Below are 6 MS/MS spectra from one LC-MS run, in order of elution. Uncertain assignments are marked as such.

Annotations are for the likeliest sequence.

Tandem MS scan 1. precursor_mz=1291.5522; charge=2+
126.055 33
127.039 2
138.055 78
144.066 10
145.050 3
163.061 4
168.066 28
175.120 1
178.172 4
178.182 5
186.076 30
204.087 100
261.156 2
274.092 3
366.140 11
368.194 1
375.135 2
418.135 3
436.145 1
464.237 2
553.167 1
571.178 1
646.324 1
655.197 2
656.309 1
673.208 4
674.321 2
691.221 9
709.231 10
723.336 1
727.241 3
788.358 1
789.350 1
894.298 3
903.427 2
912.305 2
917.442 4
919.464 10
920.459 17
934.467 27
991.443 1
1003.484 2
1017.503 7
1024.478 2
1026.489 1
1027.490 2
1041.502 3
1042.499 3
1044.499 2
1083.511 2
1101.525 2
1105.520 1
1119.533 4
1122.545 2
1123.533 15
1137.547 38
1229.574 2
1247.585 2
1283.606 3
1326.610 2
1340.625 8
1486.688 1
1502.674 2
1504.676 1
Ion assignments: 138.055 -> oxonium HexNAc fragment | 144.066 -> oxonium HexNAc fragment | 168.066 -> oxonium HexNAc-2H2O | 186.076 -> oxonium HexNAc-H2O | 204.087 -> oxonium HexNAc | 261.156 -> y2+ | 366.140 -> oxonium HexHexNAc | 375.135 -> int VDC(+57.02) | 646.324 -> a6+ | 656.309 -> b6-H2O+ | 674.321 -> b6+ | 788.358 -> b7+ | 934.467 -> Y0+ | 1137.547 -> Y1+ | 1283.606 -> Y1+Fuc+ | 1340.625 -> Y2+ | 1486.688 -> Y2+Fuc+ | 1502.674 -> Y3+
Sequence: LSVDC(+57.02)VN(+1647.61)K - high, 90%

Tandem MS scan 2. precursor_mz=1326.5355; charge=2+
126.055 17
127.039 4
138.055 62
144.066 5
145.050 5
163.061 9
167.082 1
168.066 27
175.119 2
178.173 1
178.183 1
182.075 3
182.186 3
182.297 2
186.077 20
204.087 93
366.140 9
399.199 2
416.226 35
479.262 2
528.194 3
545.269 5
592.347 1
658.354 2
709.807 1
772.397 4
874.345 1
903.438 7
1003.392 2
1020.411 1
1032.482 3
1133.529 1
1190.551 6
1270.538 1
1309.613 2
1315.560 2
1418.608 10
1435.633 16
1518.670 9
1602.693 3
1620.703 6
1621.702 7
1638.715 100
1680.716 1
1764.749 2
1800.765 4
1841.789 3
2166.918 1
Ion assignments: 138.055 -> oxonium HexNAc fragment | 144.066 -> oxonium HexNAc fragment | 168.066 -> oxonium HexNAc-2H2O | 175.119 -> y1+ | 186.077 -> oxonium HexNAc-H2O | 204.087 -> oxonium HexNAc | 366.140 -> oxonium HexHexNAc | 399.199 -> y4-NH3+ | 416.226 -> y4+ | 528.194 -> oxonium Hex2HexNAc | 545.269 -> y5+ | 658.354 -> y6+ | 772.397 -> y7+ | 874.345 -> b8-NH3+ | 903.438 -> y8+ | 1003.392 -> b9-NH3+ | 1020.411 -> b9+ | 1032.482 -> y9+ | 1133.529 -> y10+ | 1190.551 -> y11+ | 1435.633 -> Y0+ | 1638.715 -> Y1+ | 1841.789 -> Y2+
Sequence: MN(+1216.42)GTEMNLEPGSR - high, 90%

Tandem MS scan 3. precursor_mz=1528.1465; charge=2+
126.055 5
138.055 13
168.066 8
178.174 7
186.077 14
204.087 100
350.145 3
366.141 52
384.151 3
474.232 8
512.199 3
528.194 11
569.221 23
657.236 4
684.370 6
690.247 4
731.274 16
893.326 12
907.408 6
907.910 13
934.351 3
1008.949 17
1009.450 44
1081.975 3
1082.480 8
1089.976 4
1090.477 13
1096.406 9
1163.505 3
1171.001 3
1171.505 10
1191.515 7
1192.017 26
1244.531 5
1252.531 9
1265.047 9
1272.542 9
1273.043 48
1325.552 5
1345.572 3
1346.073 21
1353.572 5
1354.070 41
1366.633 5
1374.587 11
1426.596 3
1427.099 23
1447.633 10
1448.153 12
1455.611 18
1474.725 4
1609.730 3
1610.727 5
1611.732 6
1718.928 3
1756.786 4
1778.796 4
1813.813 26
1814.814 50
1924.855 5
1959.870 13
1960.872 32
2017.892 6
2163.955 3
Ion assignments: none
Sequence: unassigned

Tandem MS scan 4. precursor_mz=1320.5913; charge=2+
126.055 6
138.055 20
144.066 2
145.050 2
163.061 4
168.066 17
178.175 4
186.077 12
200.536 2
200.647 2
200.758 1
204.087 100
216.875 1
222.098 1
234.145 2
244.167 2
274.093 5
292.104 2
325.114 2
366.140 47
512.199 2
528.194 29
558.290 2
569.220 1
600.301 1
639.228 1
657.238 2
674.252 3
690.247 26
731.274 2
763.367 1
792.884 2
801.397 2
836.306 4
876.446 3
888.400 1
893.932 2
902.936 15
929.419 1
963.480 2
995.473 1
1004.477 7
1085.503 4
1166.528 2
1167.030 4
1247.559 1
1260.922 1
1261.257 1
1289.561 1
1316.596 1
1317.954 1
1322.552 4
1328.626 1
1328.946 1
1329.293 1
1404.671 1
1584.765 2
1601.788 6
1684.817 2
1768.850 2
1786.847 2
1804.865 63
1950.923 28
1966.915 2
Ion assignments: 138.055 -> oxonium HexNAc fragment | 144.066 -> oxonium HexNAc fragment | 168.066 -> oxonium HexNAc-2H2O | 186.077 -> oxonium HexNAc-H2O | 204.087 -> oxonium HexNAc | 234.145 -> y2+ | 366.140 -> oxonium HexHexNAc | 512.199 -> oxonium HexHexNAcFuc | 528.194 -> oxonium Hex2HexNAc | 600.301 -> b6+ | 763.367 -> b7+ | 801.397 -> Y0++ | 876.446 -> b8+ | 902.936 -> Y1++ | 963.480 -> b9+ | 1004.477 -> Y2++ | 1085.503 -> Y3++ | 1166.528 -> Y4++ | 1167.030 -> Y4++ isotope | 1247.559 -> Y5++ | 1601.788 -> Y0+ | 1804.865 -> Y1+ | 1950.923 -> Y1+Fuc+
Sequence: DATIQAYLSSGNFSK, glycosylated (about 1038 Da of glycan, composition uncertain) - high, 90%

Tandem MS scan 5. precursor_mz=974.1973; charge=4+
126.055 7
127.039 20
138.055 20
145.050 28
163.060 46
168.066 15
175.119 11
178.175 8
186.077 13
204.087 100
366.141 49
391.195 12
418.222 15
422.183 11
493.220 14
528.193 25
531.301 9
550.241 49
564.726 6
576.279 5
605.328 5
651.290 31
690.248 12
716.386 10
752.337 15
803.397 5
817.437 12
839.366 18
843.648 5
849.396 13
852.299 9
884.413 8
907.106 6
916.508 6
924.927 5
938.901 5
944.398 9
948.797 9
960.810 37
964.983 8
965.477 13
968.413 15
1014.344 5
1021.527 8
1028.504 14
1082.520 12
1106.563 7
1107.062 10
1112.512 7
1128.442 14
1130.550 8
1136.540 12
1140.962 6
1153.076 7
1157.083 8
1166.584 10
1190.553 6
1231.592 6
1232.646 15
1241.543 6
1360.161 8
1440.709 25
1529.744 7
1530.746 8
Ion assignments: 138.055 -> oxonium HexNAc fragment | 168.066 -> oxonium HexNAc-2H2O | 175.119 -> y1+ | 186.077 -> oxonium HexNAc-H2O | 204.087 -> oxonium HexNAc | 366.141 -> oxonium HexHexNAc | 422.183 -> y3+ | 493.220 -> y4+ | 528.193 -> oxonium Hex2HexNAc | 550.241 -> y5+ | 564.726 -> y10++ | 651.290 -> y6+ | 752.337 -> y7+ | 839.366 -> y8+ | 960.810 -> Y1+++ | 968.413 -> y9+ | 1028.504 -> Y2+++ | 1082.520 -> Y3+++ | 1128.442 -> y10+ | 1136.540 -> Y4+++ | 1190.553 -> Y5+++ | 1440.709 -> Y1++
Sequence: WLNRPQN(+1216.42)ISILTLC(+57.02)ESTTGAC(+57.02)SR - high, 90%

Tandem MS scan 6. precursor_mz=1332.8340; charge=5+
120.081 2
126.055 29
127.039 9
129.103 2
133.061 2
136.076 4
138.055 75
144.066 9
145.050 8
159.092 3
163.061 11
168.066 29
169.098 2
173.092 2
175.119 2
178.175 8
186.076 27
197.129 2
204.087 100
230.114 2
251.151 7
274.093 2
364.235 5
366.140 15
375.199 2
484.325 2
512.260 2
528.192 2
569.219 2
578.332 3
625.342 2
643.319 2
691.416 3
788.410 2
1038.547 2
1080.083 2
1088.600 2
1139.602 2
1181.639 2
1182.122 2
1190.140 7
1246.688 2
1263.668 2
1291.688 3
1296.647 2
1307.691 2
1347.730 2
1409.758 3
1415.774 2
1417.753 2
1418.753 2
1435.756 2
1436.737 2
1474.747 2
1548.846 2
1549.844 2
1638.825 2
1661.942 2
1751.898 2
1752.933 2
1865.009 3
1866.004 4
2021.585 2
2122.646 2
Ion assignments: none
Sequence: no confident match

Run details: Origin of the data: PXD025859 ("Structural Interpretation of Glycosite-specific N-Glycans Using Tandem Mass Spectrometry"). The sample was digested using trypsin. Instrument: Orbitrap Fusion Lumos; fragmentation: HCD.